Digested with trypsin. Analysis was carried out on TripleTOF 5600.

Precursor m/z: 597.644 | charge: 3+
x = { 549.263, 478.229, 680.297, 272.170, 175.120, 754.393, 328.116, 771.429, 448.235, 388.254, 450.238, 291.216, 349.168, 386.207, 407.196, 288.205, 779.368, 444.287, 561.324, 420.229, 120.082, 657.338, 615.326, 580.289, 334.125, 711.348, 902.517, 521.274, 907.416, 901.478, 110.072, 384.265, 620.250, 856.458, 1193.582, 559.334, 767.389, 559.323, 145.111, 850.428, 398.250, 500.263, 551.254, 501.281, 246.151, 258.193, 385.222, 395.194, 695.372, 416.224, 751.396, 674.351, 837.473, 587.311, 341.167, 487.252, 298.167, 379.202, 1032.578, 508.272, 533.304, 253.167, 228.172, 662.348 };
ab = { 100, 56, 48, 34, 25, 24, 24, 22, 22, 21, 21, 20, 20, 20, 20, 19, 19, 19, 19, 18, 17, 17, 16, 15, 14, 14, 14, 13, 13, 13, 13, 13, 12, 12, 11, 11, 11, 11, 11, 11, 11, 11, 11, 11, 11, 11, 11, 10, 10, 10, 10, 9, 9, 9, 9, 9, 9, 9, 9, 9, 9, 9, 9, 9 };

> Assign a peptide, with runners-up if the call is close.
* (itraq4)-LC(mmts)AAMVAGIPDDLRR, firm

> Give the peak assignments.
175.120: y1, 258.193: b1, 379.202: a2, 386.207: y6++, 407.196: b2, 450.238: a3, 478.229: b3, 549.263: b4, 559.334: y4, 657.338: y5-NH3, 674.351: y5, 680.297: b5, 754.393: y6-NH3, 779.368: b6, 907.416: b8

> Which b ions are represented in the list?
b1, b2, b3, b4, b5, b6 and b8.